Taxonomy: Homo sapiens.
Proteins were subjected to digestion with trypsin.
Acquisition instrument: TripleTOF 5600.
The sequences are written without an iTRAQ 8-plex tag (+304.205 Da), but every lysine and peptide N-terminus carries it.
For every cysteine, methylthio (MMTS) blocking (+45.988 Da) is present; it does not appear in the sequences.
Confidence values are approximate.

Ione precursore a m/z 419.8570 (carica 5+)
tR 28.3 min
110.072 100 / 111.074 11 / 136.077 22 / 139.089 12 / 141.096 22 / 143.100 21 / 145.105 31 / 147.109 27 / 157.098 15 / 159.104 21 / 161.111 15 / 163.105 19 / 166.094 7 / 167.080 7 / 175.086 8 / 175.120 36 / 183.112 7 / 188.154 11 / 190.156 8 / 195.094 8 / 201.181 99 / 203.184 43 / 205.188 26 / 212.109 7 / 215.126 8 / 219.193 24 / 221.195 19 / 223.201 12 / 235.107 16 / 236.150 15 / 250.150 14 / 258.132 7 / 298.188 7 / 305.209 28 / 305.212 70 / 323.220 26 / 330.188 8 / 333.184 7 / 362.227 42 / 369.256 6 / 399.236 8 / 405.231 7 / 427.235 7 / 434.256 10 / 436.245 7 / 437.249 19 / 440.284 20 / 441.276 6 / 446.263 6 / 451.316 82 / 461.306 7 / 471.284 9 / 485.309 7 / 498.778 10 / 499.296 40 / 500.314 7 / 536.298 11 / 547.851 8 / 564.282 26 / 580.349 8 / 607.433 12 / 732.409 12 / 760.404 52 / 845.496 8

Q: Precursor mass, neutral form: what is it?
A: From (m/z − 1.00728) × 5 we get 2094.249 Da.

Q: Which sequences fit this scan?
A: GHFNIQPNKK, 99%

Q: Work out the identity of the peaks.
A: 110.072 imm. H, 111.074 imm. H iso1, 250.150 b2++, 305.212 tag ion, 362.227 b1, 437.249 b5++, 451.316 y1, 499.296 b2, 547.851 y4++, 732.409 a4, 760.404 b4

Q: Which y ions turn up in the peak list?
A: y1 and y4.

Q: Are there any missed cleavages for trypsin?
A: The peptide has 1, after K9.

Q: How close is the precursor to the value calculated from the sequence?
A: Theoretical m/z 419.8566; mass error +1.0 ppm.

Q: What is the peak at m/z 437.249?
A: The identity of the m/z 437.249 peak is b5++: the first 5 residues (GHFNI), charge 2+.